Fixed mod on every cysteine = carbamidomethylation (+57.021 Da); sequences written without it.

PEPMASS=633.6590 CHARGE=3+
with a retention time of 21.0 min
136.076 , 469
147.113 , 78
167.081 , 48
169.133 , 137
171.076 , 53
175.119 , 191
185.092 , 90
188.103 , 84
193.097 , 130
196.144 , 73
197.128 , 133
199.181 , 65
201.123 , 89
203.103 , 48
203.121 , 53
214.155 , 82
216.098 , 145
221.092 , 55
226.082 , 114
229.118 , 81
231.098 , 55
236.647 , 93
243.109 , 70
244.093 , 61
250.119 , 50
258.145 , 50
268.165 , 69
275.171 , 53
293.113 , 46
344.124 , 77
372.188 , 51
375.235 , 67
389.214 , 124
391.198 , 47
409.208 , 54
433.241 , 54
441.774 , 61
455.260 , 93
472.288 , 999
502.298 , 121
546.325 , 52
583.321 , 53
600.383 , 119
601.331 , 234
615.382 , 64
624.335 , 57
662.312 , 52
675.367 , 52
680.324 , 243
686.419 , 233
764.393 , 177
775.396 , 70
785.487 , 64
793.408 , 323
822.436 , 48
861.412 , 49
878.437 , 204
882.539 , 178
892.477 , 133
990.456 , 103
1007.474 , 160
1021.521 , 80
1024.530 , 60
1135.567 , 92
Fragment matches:
* 175.119 = y1+ +R
* 375.235 = y3+ +SL
* 472.288 = y4+ +P
* 236.647 = y4++
* 601.331 = y5+ +E
* 764.393 = y6+ +Y
* 878.437 = y7+ +N
* 1007.474 = y8+ +E
* 680.324 = b6+
* 793.408 = b7+ +I
* 892.477 = b8+ +V
* 1021.521 = b9+ +E
* 1135.567 = b10+ +N
* 455.260 = y4-NH3+
* 583.321 = y5-H2O+
* 861.412 = y7-NH3+
* 990.456 = y8-NH3+
* 662.312 = b6-H2O+
* 775.396 = b7-H2O+
* 167.081 = internal-PS-H2O
* 185.092 = internal-PS
* 193.097 = internal-GY-CO
* 201.123 = internal-SL
* 203.103 = internal-TT
* 216.098 = internal-EN-CO
* 221.092 = internal-GY
* 226.082 = internal-EN-H2O
* 229.118 = internal-VE
* 231.098 = internal-TE
* 244.093 = internal-EN
* 293.113 = internal-YE
* 136.076 = imm Y
Proposed sequence: KGYTTEIVENYEPSLR (prob. 99%)
Theoretical neutral mass: 1897.9422 Da; Precursor error: +6.8 ppm; Bonds covered: 9 of 15; Order not fixed by the main ion series: K1-E6, S14-L15

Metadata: The sample was digested using trypsin. Mass spectrometer Q Exactive, fragmentation HCD.